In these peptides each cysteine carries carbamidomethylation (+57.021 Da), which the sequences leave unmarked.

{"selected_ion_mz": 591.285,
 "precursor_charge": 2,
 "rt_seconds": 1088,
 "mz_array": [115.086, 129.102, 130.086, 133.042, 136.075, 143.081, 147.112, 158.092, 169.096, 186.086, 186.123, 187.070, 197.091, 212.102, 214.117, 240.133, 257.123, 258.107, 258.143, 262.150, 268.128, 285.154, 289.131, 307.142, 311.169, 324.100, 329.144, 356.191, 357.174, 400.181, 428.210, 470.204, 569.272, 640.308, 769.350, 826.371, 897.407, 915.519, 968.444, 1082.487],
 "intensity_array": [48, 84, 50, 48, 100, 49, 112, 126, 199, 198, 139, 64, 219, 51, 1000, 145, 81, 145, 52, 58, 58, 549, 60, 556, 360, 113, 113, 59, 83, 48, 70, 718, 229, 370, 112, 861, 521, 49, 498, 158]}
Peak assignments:
147.112	y1 +K
307.142	y2 +C
470.204	y3 +Y
569.272	y4 +V
640.308	y5 +A
769.350	y6 +E
826.371	y7 +G
897.407	y8 +A
968.444	y9 +A
1082.487	y10 +N
214.117	b2 +VN
285.154	b3 +A
356.191	b4 +A
129.102	y1-H2O
130.086	y1-NH3
289.131	y2-H2O
197.091	b2-NH3
268.128	b3-NH3
186.123	a2
115.086	AA-CO internal
143.081	AA internal
158.092	NA-CO internal
186.086	NA internal
187.070	GE internal
257.123	NAA internal
258.107	AGE internal
324.100	YC internal
329.144	AAGE internal
357.174	GEAV internal
133.042	immonium C(cam)
136.075	immonium Y
Hits:
#1 VNAAGEAVYCK, 0.99
Modified residues: only the fixed ones; Molecular formula: C50H80N14O17S; Calculated mass: 1180.5547 Da; Share of listed intensity explained: 88%; Backbone bonds with an ion: 10 of 10; Source protein: Catalase (LOC116300772, A0A6P8IFP3)

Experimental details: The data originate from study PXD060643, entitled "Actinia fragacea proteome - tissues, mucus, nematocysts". The sample was taken from Actinia fragacea. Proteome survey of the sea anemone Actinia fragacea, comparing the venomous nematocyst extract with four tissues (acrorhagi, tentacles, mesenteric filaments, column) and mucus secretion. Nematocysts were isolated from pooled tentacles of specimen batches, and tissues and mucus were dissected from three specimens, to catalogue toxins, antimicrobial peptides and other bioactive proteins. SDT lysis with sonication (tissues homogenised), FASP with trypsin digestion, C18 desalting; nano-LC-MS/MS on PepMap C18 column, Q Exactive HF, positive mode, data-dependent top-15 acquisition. Experimental condition: extract: SDT buffer protein extract, trypsin digest. Peptides were produced with trypsin as the protease. The mass spectrometer used for acquisition was Q Exactive HF.